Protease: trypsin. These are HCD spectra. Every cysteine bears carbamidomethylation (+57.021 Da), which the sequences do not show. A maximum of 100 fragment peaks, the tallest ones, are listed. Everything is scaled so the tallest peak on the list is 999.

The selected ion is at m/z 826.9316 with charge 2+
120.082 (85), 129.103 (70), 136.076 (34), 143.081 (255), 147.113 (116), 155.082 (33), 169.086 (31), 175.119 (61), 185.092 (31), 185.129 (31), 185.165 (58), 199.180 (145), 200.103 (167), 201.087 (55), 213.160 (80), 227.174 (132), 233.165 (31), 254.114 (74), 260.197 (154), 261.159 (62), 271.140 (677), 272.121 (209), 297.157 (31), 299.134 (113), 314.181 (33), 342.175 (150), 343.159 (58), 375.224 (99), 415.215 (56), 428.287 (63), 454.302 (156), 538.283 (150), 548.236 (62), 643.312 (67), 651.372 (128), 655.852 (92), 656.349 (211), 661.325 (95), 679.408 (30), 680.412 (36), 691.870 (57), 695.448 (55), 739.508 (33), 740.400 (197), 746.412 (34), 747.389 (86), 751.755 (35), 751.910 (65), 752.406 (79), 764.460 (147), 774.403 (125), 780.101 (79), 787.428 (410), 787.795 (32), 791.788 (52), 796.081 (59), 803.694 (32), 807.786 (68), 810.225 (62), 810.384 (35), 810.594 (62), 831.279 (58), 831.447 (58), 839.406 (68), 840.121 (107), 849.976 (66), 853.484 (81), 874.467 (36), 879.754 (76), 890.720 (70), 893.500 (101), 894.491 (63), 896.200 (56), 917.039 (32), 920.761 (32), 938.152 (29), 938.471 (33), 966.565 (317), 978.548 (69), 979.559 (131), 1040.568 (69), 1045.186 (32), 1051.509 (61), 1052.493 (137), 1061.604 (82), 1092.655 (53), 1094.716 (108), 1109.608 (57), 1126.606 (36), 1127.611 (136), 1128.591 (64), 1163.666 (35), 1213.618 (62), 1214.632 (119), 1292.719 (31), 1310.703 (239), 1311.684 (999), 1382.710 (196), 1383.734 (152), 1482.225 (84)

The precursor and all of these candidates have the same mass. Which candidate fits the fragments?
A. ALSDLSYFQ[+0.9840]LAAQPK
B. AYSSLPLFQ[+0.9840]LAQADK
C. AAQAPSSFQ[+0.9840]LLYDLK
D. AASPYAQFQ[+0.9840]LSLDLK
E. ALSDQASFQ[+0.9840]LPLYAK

C.

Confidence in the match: almost certain
Peak assignments: y1 at 147.11 | y2 at 260.20 | y3 at 375.22 | y4 at 538.28 | y5 at 651.37 | y6 at 764.46 | y7 at 893.50 | y8 at 1040.57 | y9 at 1127.61 | y10 at 1214.63 | y11 at 1311.68 | y11++ at 656.35 | y12 at 1382.71 | y12++ at 691.87 | b2 at 143.08 | b3 at 271.14 | b4 at 342.18 | y1-H2O at 129.10 | y13-NH3++ at 747.39 | b3-NH3 at 254.11 | a4 at 314.18 | QAP internal at 297.16 | APSS internal at 343.16 | PSSFQ[+0.9840] internal at 548.24 | Imm-F at 120.08 | Imm-Y at 136.08